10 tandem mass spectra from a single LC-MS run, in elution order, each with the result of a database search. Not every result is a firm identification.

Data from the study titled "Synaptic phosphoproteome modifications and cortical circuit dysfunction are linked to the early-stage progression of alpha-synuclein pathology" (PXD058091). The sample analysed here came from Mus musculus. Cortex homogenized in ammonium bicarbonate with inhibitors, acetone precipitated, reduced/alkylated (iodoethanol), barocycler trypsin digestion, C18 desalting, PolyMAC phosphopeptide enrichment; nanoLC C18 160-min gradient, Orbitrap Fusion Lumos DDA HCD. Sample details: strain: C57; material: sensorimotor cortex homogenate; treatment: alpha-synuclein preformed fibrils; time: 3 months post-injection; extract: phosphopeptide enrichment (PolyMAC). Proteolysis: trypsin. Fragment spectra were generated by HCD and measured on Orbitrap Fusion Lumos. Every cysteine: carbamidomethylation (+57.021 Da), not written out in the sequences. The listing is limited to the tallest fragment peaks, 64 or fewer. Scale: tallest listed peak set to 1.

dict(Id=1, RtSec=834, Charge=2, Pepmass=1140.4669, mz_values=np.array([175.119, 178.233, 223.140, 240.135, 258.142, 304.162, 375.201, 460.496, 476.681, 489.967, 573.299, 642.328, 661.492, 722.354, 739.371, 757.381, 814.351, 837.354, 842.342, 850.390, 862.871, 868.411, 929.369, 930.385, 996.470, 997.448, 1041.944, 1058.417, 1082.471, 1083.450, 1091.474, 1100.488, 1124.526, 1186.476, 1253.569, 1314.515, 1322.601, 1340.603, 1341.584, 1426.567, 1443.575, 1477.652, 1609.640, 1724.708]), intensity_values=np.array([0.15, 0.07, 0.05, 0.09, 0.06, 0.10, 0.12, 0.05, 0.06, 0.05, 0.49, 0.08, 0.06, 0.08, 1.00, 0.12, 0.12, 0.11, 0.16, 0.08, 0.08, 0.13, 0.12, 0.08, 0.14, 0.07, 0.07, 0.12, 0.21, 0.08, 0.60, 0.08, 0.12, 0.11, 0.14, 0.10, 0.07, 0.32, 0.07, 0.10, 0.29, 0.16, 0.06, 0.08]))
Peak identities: y1 at 175.12; y2 at 304.16; y3 at 375.20; y5 at 573.30; y7 at 837.35; b3 at 258.14; b8 at 842.34; b9 at 929.37; b10 at 1058.42; b11 at 1186.48; b12 at 1314.52; b13 at 1443.58; y6-H3PO4 at 642.33; y7-H3PO4 at 739.37; y8-H3PO4 at 868.41; y9-H3PO4 at 996.47; y10-H3PO4 at 1124.53; y11-H3PO4 at 1253.57; y12-H3PO4 at 1340.60; y13-H3PO4 at 1477.65; y15-H3PO4 at 1724.71; y15-H3PO4++ at 862.87; y19-H3PO4++ at 1041.94; b3-H2O at 240.14; b13-NH3 at 1426.57; b15-H3PO4 at 1609.64; a8 at 814.35; parent-H3PO4++ at 1091.47
Best candidate: VASAESCHSEQQEPS[+79.9663]PTAER
Estimated confidence: secure, 99%
Modified residues: phosphorylation on S15
Theoretical neutral mass: 2278.9162 Da
Intensity explained: 80%
Backbone bonds with an ion: 11 of 19
From protein: Alpha- and gamma-adaptin-binding protein p34 (Aagab, Q8R2R3)

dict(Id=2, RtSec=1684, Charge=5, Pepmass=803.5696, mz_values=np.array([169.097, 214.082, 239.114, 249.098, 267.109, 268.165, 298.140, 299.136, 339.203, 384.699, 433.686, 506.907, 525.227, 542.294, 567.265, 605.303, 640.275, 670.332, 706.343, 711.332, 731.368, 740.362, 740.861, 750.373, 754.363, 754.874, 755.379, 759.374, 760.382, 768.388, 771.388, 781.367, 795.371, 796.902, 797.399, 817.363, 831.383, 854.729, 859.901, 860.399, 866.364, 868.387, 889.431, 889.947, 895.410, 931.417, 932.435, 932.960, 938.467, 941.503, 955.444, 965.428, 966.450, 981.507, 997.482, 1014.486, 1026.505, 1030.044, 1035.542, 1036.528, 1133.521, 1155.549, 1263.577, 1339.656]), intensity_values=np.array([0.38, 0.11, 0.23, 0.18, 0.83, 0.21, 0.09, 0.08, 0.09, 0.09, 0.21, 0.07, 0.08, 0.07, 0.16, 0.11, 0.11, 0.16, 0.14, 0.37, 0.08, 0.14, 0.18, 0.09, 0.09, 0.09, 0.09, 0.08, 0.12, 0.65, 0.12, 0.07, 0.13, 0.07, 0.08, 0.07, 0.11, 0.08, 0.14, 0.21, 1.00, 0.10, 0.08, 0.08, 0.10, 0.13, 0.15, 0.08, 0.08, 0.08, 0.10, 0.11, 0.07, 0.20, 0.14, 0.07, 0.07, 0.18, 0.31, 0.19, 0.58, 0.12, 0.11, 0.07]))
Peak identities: y6 at 640.28; y8 at 866.36; y8++ at 433.69; y9 at 965.43; y11 at 1133.52; y11++ at 567.27; b2 at 267.11; b5 at 605.30; b9 at 997.48; b13++ at 711.33; b14+++ at 506.91; b15++ at 795.37; b16++ at 859.90; b17++ at 895.41; b24+++ at 831.38; b25+++ at 860.40; y6-H3PO4 at 542.29; y8-H3PO4 at 768.39; y8-H3PO4++ at 384.70; y11-H3PO4 at 1035.54; y17-H2O++ at 817.36; b2-H2O at 249.10; b7-H2O at 771.39; b20-H2O++ at 1014.49; a2 at 239.11; internal-PA at 169.10; internal-PAV at 268.17; internal-AEP at 298.14; internal-PLQ at 339.20
Best candidate: HEPLQPSAHHSAEPAEAGKAETSESSGSAPAVPEASAS[+79.9663]PK
Estimated confidence: favoured, 75%
Not ruled out: HEPLQPSAHHSAEPAEAGKAETSESSGSAPAVPEAS[+79.9663]ASPK, outside chance, 10%
These differ only in where the modification sits.
From protein: Methyl-CpG-binding protein 2 (Mecp2, Q9Z2D6)

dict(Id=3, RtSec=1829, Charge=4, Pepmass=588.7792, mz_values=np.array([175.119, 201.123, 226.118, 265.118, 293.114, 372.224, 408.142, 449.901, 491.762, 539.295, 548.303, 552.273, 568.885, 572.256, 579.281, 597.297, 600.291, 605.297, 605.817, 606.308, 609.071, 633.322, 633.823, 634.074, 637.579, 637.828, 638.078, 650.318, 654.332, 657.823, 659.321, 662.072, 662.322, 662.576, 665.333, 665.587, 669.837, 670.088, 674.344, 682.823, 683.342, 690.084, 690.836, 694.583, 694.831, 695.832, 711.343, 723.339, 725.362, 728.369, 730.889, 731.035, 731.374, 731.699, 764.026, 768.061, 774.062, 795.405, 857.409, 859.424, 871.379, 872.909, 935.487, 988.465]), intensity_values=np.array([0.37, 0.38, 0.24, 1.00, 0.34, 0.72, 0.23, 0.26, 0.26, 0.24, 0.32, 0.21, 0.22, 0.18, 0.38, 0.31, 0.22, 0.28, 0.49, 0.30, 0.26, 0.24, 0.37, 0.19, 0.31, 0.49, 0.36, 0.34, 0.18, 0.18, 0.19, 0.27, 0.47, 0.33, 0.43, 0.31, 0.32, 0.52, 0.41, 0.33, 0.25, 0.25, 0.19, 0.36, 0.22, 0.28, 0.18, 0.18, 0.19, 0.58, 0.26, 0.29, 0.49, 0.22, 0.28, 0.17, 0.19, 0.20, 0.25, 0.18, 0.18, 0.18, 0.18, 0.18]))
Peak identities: y6 at 728.37; y7 at 857.41; y8 at 988.47; b3 at 372.22; b12++ at 682.82; y5-NH3 at 597.30; y6-NH3 at 711.34; b2-H2O at 226.12
Best candidate: DKKS[+79.9663]PLIESTANMENNQPQK
Estimated confidence: uncertain, 55%
Not ruled out: something unlisted, uncertain, 45%

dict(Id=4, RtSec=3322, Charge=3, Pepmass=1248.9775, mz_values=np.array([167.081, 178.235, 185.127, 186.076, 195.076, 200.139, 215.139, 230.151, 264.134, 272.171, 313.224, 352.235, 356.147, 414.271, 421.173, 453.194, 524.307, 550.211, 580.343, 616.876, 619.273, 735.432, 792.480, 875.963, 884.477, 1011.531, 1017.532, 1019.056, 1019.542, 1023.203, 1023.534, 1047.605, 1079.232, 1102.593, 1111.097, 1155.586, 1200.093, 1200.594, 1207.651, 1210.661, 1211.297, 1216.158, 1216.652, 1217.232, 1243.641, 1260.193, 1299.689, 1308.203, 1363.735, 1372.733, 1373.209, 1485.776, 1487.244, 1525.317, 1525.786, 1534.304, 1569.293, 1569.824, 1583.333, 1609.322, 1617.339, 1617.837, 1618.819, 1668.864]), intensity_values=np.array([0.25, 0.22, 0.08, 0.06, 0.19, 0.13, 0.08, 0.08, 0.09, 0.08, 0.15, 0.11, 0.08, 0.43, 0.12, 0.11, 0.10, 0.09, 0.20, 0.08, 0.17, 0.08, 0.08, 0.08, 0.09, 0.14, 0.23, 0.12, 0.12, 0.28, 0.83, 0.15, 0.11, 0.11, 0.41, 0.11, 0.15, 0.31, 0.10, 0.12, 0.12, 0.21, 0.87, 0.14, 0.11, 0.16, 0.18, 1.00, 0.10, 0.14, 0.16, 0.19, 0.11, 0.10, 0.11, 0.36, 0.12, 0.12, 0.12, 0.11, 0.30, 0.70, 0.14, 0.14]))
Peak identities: y2 at 272.17; y7 at 792.48; y10 at 1047.61; y10++ at 524.31; y14++ at 735.43; y17++ at 884.48; y20++ at 1019.06; y22++ at 1111.10; y24++ at 1216.16; y26++ at 1308.20; y27++ at 1372.73; y29++ at 1485.78; y30++ at 1534.30; b2 at 185.13; b3 at 313.22; b4 at 414.27; y17-NH3++ at 875.96; y22-NH3++ at 1102.59; y24-NH3++ at 1207.65; y26-NH3++ at 1299.69; y27-H2O++ at 1363.74; y30-H2O++ at 1525.32; y30-NH3++ at 1525.79; y32-H3PO4++ at 1617.34; b6-H3PO4 at 580.34; internal-AK at 200.14; internal-TL at 215.14; internal-KT at 230.15; internal-PEE at 356.15; y32-H3PO4++ M+1 at 1617.84
Best candidate: IAKTPS[+79.9663]PPEEPSPLPSPTASPNHTLAPASPAPVRPR
Estimated confidence: probable, 90%
Modified residues: phosphorylation on S6
Theoretical neutral mass: 3743.9036 Da
Intensity explained: 49%
Backbone bonds with an ion: 15 of 35

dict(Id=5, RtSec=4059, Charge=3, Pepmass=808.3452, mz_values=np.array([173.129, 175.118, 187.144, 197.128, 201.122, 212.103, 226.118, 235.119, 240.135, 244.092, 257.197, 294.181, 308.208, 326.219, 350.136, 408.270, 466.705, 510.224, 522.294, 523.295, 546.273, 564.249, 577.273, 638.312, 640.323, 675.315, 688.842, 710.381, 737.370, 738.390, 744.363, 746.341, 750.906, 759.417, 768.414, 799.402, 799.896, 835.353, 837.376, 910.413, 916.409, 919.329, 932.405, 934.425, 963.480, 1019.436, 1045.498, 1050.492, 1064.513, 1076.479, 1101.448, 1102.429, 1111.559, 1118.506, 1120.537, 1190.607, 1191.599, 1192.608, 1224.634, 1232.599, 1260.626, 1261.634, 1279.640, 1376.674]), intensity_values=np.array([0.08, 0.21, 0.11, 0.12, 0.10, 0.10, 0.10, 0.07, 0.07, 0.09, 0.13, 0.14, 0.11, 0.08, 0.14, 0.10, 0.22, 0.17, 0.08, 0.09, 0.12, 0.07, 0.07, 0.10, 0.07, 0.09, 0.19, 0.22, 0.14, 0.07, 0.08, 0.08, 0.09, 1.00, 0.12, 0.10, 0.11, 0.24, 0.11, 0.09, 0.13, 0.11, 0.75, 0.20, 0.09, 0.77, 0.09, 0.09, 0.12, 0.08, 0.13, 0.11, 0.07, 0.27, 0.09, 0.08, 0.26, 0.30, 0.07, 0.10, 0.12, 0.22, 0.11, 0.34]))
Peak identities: y1 at 175.12; y4 at 546.27; y5 at 675.32; y6 at 835.35; y7 at 932.41; y7++ at 466.71; y8 at 1019.44; y8++ at 510.22; y9 at 1118.51; b8 at 919.33; b9-H3PO4 at 934.43
Best candidate: STS[+79.9663]PHDVDLCLVSPCEFSHR
Estimated confidence: uncertain, 55%
Not ruled out: S[+79.9663]TSPHDVDLCLVSPCEFSHR, outside chance, 20%; ST[+79.9663]SPHDVDLCLVSPCEFSHR, outside chance, 10%
These differ only in where the modification sits.
From protein: Microtubule-associated protein 1S (Map1s, Q8C052)

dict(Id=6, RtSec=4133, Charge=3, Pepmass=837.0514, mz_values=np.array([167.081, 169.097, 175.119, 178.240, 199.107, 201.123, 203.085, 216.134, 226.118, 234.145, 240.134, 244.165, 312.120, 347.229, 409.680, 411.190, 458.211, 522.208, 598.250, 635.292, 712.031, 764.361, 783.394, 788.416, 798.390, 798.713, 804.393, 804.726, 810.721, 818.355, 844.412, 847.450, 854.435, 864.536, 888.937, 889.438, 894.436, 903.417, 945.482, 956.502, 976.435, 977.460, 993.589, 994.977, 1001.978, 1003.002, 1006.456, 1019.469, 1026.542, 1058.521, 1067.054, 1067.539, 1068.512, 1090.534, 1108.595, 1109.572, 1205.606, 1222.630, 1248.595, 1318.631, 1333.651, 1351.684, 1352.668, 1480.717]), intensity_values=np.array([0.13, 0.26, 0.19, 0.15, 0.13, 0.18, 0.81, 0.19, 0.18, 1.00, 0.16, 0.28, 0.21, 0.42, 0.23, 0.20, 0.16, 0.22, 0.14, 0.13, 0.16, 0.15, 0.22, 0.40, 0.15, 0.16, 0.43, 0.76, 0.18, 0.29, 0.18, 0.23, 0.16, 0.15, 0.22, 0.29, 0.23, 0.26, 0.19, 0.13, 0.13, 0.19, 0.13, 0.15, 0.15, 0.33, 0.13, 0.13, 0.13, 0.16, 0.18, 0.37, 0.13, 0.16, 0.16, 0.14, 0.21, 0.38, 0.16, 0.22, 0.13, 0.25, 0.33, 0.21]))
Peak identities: y2 at 234.15; y3 at 347.23; y7 at 864.54; y8 at 993.59; y9 at 1108.60; y10 at 1222.63; y11 at 1351.68; y12 at 1480.72; y14++ at 854.44; b4 at 522.21; b5 at 635.29; y2-H2O at 216.13; y10-NH3 at 1205.61; y11-H2O at 1333.65; y13-H2O++ at 788.42; y15-H3PO4++ at 888.94; y16-H3PO4++ at 945.48; y17-H3PO4++ at 1003.00; y18-H3PO4++ at 1067.05; b7-H3PO4 at 818.36; b7-H3PO4++ at 409.68; b16-H3PO4++ at 976.44; parent-H3PO4+++ at 804.39; internal-LS at 201.12; parent-H3PO4+++ M+1 at 804.73; y15-H3PO4++ M+1 at 889.44
Best candidate: M[+15.9949]MKDIS[+79.9663]NLEENDETRFILSK
Estimated confidence: uncertain, 60%
Not ruled out: MM[+15.9949]KDIS[+79.9663]NLEENDETRFILSK, uncertain, 40%
These differ only in where the modification sits.
From protein: Sodium-dependent neutral amino acid transporter SLC6A17 (Slc6a17, Q8BJI1)

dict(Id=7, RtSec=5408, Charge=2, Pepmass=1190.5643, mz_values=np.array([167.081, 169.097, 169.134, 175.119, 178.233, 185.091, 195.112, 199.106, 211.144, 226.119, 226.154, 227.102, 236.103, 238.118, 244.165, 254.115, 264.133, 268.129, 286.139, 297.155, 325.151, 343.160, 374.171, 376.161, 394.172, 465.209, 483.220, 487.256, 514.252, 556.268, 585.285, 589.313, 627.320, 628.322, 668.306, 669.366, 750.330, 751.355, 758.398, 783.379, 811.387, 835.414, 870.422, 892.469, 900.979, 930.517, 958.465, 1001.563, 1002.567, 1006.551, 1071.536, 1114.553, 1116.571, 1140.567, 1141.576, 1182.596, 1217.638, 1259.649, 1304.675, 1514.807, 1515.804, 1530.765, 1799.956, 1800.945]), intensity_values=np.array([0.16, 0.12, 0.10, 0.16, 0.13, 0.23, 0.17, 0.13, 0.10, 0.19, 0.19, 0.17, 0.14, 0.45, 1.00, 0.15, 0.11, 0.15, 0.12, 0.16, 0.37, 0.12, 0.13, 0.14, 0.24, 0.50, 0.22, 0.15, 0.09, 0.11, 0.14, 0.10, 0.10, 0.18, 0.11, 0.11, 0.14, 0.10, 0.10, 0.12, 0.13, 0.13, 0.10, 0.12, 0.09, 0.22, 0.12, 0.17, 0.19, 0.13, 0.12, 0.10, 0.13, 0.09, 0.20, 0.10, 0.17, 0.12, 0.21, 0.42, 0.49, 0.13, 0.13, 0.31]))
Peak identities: y2 at 244.17; y8 at 930.52; y9 at 1001.56; y11 at 1217.64; y12 at 1304.68; y14 at 1514.81; y17 at 1799.96; y21++ at 1071.54; y2-H2O at 226.15; b3-H3PO4 at 238.12; b4-H3PO4 at 325.15; b6-H3PO4 at 483.22; parent-H3PO4++ at 1141.58; internal-PST-H2O at 268.13; internal-PST at 286.14; internal-APSS at 343.16; internal-PEF at 374.17; internal-PEFL at 487.26; internal-PLSTD at 514.25; internal-PLSTDA at 585.29; y9 M+1 at 1002.57; y14 M+1 at 1515.80
Best candidate: S[+79.9663]APSSAPSTPLSTDAPEFLSIPK
Estimated confidence: favoured, 70%
Not ruled out: SAPSS[+79.9663]APSTPLSTDAPEFLSIPK, outside chance, 15%; something unlisted, outside chance, 15%
These differ only in where the modification sits.
From protein: Cytoplasmic phosphatidylinositol transfer protein 1 (Pitpnc1, Q8K4R4)

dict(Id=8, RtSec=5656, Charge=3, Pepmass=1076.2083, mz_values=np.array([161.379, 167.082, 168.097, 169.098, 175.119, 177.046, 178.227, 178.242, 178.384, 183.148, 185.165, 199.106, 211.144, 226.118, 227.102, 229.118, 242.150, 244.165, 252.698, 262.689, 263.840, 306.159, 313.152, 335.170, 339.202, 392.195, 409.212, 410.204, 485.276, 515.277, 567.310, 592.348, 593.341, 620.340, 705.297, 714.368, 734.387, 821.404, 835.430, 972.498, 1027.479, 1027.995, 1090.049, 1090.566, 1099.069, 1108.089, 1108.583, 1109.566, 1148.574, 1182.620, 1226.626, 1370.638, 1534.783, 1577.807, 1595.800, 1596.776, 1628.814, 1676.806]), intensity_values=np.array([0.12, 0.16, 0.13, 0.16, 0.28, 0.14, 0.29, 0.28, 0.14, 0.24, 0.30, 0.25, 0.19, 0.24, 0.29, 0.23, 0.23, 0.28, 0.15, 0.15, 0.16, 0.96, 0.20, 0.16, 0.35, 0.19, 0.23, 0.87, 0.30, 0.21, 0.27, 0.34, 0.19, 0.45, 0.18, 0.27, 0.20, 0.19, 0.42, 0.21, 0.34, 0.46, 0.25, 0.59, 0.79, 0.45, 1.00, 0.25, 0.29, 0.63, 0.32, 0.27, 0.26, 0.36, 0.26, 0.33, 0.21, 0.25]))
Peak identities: y1 at 175.12; y2 at 306.16; y6 at 734.39; y7 at 835.43; y8 at 972.50; y10 at 1182.62; y7-H2O++ at 409.21; y15-H3PO4 at 1577.81; y21-H3PO4++ at 1099.07; b4-H2O at 339.20; b6-H2O at 567.31; a2 at 185.17; internal-PAG at 226.12; internal-PSQ at 313.15; internal-PPSQ at 410.20; internal-PPSQPL at 620.34
Best candidate: VLGSVEFSLPPSQPLPAGTS[+79.9663]PIHTSLLDMR
Estimated confidence: favoured, 65%
Not ruled out: VLGS[+79.9663]VEFSLPPSQPLPAGTSPIHTSLLDMR, outside chance, 10%; VLGSVEFSLPPSQPLPAGT[+79.9663]SPIHTSLLDMR, outside chance, 5%; VLGSVEFSLPPS[+79.9663]QPLPAGTSPIHTSLLDMR, outside chance, 5%; something unlisted, outside chance, 15%
These differ only in where the modification sits.

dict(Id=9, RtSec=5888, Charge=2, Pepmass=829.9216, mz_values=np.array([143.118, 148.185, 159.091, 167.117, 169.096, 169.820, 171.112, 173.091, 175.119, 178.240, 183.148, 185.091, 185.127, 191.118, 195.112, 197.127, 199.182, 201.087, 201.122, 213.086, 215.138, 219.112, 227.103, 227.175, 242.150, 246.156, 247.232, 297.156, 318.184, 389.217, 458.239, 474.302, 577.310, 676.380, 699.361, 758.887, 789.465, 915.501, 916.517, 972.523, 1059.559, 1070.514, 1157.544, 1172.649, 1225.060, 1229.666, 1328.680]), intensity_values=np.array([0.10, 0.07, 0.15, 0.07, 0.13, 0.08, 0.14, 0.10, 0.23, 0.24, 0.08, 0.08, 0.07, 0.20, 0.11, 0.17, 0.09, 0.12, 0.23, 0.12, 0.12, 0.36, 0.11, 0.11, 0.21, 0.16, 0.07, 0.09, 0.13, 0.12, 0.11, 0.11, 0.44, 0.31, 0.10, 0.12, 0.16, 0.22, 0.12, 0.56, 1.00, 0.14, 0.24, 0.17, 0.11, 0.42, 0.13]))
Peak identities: y1 at 175.12; y2 at 246.16; y5 at 577.31; y6 at 676.38; y7 at 789.47; y10 at 1070.51; y11 at 1157.54; b2 at 219.11; b4 at 389.22; y9-H3PO4 at 915.50; y10-H3PO4 at 972.52; y11-H3PO4 at 1059.56; y12-H3PO4 at 1172.65; y13-H3PO4 at 1229.67; a2 at 191.12; internal-LG-CO at 143.12; internal-LG at 171.11; internal-AL at 185.13; internal-LS at 201.12; internal-ALG at 242.15
Best candidate: FALGLSGGS[+79.9663]LVSMLAR
Estimated confidence: secure, 99%
Modified residues: phosphorylation on S9
Theoretical neutral mass: 1657.8263 Da
Intensity explained: 64%
Backbone bonds with an ion: 9 of 15

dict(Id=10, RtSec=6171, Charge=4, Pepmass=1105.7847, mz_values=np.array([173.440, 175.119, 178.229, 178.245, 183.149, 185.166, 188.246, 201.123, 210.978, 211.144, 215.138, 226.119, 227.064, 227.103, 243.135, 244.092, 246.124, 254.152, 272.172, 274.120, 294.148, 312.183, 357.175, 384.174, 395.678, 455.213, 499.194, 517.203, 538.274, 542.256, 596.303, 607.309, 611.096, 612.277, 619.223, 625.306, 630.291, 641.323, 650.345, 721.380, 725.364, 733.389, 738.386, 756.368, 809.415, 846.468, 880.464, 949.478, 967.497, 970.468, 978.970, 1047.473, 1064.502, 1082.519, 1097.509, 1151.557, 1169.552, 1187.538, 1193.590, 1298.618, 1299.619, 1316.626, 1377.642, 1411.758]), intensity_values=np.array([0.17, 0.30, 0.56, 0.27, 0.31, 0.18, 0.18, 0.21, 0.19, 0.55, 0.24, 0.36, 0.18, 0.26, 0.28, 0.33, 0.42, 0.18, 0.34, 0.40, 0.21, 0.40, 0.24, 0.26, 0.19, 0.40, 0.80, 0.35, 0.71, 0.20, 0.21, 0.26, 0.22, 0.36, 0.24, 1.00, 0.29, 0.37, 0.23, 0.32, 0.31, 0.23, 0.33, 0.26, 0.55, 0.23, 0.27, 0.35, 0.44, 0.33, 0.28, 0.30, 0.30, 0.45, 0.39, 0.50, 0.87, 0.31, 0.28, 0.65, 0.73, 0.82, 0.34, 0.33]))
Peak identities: y1 at 175.12; y2 at 312.18; y4 at 538.27; y5 at 625.31; y6 at 738.39; y7 at 809.42; y8 at 880.46; y9 at 967.50; y10 at 1082.52; y11 at 1169.55; y12 at 1316.63; y18++ at 978.97; b2 at 274.12; b4 at 517.20; b5 at 630.29; y9-H2O at 949.48; y10-H2O at 1064.50; y11-H2O at 1151.56; y12-H2O at 1298.62; y12-NH3 at 1299.62; y18-NH3++ at 970.47; b3-H2O at 384.17; b4-H2O at 499.19; b5-H2O at 612.28; b6-H2O at 725.36; a2 at 246.12; internal-PL-CO at 183.15; internal-IS at 201.12; internal-PL at 211.14; internal-LT at 215.14; internal-PE at 227.10; internal-IE at 243.14; internal-QD at 244.09; internal-QDL at 357.18; internal-PLED at 455.21
Best candidate: SWQDLIET[+79.9663]PLTSSGLHYLQTLPLEDSVFSDSAAISPEHR
Estimated confidence: uncertain, 55%
Not ruled out: SWQDLIETPLTS[+79.9663]SGLHYLQTLPLEDSVFSDSAAISPEHR, outside chance, 10%; SWQDLIETPLTSS[+79.9663]GLHYLQTLPLEDSVFSDSAAISPEHR, outside chance, 10%; SWQDLIETPLT[+79.9663]SSGLHYLQTLPLEDSVFSDSAAISPEHR, outside chance, 5%; something unlisted, outside chance, 20%
These differ only in where the modification sits.